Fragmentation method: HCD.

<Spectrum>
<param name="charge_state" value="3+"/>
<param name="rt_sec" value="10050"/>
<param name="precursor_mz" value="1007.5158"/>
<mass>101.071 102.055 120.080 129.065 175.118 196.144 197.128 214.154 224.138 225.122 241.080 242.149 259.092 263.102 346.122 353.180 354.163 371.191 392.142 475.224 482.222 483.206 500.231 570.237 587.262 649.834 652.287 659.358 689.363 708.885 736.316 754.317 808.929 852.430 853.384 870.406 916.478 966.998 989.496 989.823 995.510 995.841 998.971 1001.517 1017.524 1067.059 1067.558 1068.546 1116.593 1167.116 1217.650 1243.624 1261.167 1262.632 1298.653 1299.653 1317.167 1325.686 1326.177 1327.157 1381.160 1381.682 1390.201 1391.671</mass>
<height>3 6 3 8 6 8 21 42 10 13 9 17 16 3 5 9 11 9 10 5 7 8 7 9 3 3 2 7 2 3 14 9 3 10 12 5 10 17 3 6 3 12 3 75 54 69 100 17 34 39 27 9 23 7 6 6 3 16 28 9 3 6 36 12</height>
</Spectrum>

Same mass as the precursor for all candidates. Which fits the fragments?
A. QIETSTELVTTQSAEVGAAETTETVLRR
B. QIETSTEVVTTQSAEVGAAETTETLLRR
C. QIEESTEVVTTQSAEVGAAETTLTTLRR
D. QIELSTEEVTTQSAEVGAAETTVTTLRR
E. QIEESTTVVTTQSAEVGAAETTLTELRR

Option: E; peptide: QIEESTTVVTTQSAEVGAAETTLTELRR.

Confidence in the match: very strong
Fragment assignments:
101.071 → a1+
102.055 → imm. E
129.065 → int GA
175.118 → y1+
214.154 → a2+
224.138 → b2-H2O+
225.122 → b2-NH3+
241.080 → int EE-H2O
242.149 → b2+
259.092 → int EE
346.122 → int EES
353.180 → b3-H2O+
354.163 → b3-NH3+
371.191 → b3+
482.222 → b4-H2O+
483.206 → b4-NH3+
500.231 → b4+
570.237 → b5-NH3+
587.262 → b5+
659.358 → y12++
708.885 → y13++
808.929 → y15++
870.406 → b8-H2O+
916.478 → y17++
966.998 → y18++
1001.517 → parent-H2O+++
1017.524 → y19++
1067.059 → y20++
1067.558 → y20++ isotope
1116.593 → y21++
1167.116 → y22++
1217.650 → y23++
1261.167 → y24++
1299.653 → b12-H2O+
1317.167 → y25-NH3++
1325.686 → y25++
1326.177 → y25++ isotope
1381.682 → y26-NH3++
1390.201 → y26++